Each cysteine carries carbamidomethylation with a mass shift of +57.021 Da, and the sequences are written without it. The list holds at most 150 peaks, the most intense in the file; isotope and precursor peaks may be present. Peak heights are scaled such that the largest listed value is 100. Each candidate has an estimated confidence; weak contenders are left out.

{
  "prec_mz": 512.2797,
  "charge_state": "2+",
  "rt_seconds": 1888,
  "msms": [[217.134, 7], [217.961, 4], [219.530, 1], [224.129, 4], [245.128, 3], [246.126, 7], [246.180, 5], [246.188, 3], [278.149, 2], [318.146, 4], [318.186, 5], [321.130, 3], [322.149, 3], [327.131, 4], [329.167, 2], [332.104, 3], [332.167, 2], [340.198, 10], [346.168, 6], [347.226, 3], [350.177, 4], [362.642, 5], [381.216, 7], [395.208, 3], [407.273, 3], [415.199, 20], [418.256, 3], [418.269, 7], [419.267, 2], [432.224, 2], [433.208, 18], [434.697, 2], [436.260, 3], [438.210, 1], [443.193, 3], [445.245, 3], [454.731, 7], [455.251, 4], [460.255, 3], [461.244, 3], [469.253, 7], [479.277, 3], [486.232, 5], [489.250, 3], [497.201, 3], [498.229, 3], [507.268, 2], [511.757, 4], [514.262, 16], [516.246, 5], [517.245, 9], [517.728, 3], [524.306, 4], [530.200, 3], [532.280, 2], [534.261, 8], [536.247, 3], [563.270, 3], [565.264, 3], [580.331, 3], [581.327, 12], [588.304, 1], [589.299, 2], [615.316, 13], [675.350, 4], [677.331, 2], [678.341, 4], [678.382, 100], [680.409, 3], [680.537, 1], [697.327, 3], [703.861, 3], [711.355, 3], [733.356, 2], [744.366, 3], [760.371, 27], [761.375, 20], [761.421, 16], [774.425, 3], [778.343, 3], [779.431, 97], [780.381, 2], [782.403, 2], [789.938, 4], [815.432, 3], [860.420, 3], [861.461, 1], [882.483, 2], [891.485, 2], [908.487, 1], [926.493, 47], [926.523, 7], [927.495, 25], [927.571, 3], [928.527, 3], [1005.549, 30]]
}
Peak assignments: [(246.180, "y2"), (347.226, "y3"), (418.269, "y4"), (581.327, "y5"), (678.382, "y6"), (779.431, "y7"), (926.493, "y8"), (245.128, "b2"), (677.331, "b6"), (761.421, "y7-H2O"), (381.216, "y7-H2O^2"), (908.487, "y8-H2O"), (760.371, "b7-H2O"), (217.134, "a2"), (318.186, "a3"), (433.208, "int. TPYA"), (761.375, "b7-H2O M+1"), (927.495, "y8 M+1")]
First choice: PFTPYATVK - 0.99
Mass error: +1.1 ppm
Intensity explained: 55%
Cleavages seen: 7 of 8
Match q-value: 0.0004
Protein: Cytochrome b (CCNA_00506, A0A0H3C607)
Neutral mass: 1022.545 Da

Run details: Origin (species): Caulobacter vibrioides NA1000. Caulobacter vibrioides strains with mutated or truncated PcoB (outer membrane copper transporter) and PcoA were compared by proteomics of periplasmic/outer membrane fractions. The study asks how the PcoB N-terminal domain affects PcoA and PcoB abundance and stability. The sample: strain: NA1000; medium: PYE. Digested with trypsin. Acquisition instrument: timsTOF Pro.